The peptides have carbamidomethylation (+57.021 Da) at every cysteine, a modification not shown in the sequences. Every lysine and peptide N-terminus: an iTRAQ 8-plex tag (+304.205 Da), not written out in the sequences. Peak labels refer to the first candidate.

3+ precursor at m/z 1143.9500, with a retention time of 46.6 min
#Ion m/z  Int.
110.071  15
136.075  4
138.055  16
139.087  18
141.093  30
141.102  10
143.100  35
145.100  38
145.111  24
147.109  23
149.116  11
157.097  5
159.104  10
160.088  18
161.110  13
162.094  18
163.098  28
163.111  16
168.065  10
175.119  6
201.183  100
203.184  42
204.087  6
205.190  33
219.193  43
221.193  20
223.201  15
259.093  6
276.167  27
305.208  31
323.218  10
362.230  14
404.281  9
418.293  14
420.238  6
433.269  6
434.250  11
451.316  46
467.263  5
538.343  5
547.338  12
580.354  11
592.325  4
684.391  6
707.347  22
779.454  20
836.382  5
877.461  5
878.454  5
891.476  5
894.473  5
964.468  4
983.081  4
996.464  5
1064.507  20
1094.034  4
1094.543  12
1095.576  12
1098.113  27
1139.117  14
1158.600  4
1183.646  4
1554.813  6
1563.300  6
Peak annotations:
* 451.316 = y1 +K
* 580.354 = y2 +E
* 779.454 = y4 +AQ
* 894.473 = y5 +D
* 1183.646 = y12 2+
* 362.230 = b1 +G
* 592.325 = b3 +TE
* 707.347 = b4 +D
* 836.382 = b5 +E
* 1064.507 = b7 +LD
* 877.461 = y5-NH3
* 136.075 = Y immonium
* 305.208 = whole tag
Best candidate: GTEDELDKYSEDLKDAQEK, high, 99%
Modifications: only the fixed ones | Monoisotopic mass: 3428.8234 Da | Mass error: +1.4 ppm | Protein match: Isoform 2 of Tropomyosin alpha-4 chain (TPM4, P67936-2) | Position in protein: 52-70 | Precursor neutral mass: 3428.828 Da | Stretches of unproven order: T2-E3, L6-D7, K8-K14, A16-Q17

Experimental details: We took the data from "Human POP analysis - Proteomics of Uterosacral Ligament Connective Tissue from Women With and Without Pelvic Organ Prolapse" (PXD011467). The sample is from Homo sapiens. Conditions of this sample: material: uterosacral ligament connective tissue. Cleaved with trypsin. Spectrometer: Q Exactive.